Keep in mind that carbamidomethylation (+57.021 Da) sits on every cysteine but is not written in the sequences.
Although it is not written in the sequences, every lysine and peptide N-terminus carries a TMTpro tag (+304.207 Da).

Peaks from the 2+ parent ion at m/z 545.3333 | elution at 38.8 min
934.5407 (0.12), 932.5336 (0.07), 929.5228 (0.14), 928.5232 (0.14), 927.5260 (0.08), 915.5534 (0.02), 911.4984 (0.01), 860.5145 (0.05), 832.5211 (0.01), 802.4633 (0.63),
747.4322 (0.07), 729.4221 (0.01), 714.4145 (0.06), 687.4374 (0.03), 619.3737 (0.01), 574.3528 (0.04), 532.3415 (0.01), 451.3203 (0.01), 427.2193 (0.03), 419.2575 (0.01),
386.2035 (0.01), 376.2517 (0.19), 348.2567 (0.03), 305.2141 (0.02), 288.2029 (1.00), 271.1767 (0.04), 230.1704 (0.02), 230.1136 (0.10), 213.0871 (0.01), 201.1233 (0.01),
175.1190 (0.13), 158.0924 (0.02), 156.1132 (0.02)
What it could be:
- APTIDIR, probability 98%
Elemental formula: C42[13C]7H85N11[15N]2O14
Monoisotopic mass: 1088.6514 Da
Share of listed intensity explained: 71%
Cleavages seen: 5 of 6
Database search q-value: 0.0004
Observed mass: 1088.652 Da
Marked peaks: 158.0924 (y1-NH3) | 175.1190 (y1) | 271.1767 (y2-NH3) | 288.2029 (y2) | 305.2141 (cleaved tag) | 348.2567 (a1) | 376.2517 (b1) | 386.2035 (y3-NH3) | 427.2193 (internal PTID) | 574.3528 (b3) | 687.4374 (b4) | 714.4145 (y6) | 802.4633 (b5) | 915.5534 (b6)

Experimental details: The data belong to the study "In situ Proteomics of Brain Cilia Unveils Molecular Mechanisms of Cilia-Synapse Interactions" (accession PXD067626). Organism of origin: Mus musculus. Recorded for this sample: extract: streptavidin-enriched biotinylated proteins; fraction: fraction 5. The digesting enzyme was trypsin. Peptides were fragmented with HCD.